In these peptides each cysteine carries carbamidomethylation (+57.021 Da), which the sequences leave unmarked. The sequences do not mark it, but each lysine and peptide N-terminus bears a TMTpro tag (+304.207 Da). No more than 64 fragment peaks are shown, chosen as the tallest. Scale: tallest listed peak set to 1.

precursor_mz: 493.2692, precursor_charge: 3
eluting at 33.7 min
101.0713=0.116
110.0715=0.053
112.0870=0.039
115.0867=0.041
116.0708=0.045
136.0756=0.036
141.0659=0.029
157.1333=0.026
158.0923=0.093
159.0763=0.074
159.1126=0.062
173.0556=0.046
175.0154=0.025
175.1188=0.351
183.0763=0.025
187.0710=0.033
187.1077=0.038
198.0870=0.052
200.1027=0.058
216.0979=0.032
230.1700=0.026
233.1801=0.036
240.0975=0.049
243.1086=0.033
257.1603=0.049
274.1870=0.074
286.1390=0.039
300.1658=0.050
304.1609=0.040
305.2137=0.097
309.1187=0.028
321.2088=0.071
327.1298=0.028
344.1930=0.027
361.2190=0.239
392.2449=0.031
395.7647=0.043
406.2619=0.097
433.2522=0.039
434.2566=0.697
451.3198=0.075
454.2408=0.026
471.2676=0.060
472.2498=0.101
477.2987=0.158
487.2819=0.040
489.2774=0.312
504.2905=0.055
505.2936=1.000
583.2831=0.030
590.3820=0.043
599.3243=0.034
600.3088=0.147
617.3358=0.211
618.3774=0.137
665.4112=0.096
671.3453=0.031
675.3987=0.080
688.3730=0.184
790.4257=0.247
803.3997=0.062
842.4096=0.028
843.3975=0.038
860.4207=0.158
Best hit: EALGDAQQSVR [99%]
PTMs: only the fixed ones
Formula: C55[13C]7H105N17[15N]2O22
Mass error: +0.0 ppm
Share of listed intensity explained: 85%
Species: Homo sapiens
Annotation: 505.2936 is b2+ | 434.2566 is b1+ | 175.1188 is y1+ | 489.2774 is y4+ | 790.4257 is b5+ | 361.2190 is y3+ | 617.3358 is y5+ | 688.3730 is y6+ | 860.4207 is y8+ | 477.2987 is a2+ | 600.3088 is y5-NH3+ | 618.3774 is b3+ | 101.0713 is Imm-Q | 472.2498 is y4-NH3+ | 305.2137 is cleaved tag | 406.2619 is a1+ | 158.0923 is y1-NH3+ | 675.3987 is b4+ | 159.0763 is internal DA-CO | 274.1870 is y2+ | 159.1126 is internal SV-CO | 803.3997 is y7+ | 471.2676 is y4-H2O+ | 200.1027 is internal AQ | 198.0870 is internal QS-H2O | 300.1658 is y5-H2O++ | 257.1603 is y2-NH3+ | 173.0556 is internal GD | 590.3820 is a3+ | 487.2819 is b2-H2O+ | 286.1390 is internal LGD | 112.0870 is Imm-R-NH3 | 843.3975 is y8-NH3+ | 187.1077 is internal SV | 599.3243 is y5-H2O+ | 187.0710 is internal DA | 216.0979 is internal QS | 671.3453 is y6-NH3+ | 842.4096 is y8-H2O+ | 344.1930 is y3-NH3+

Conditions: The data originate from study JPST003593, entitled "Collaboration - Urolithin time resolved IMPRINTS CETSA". Sample source (organism): Homo sapiens. The sample: strain: HEK293; material: cells; fraction: 2. Peptides were produced with trypsin as the protease. Tandem mass spectra were obtained on Q Exactive by means of HCD fragmentation.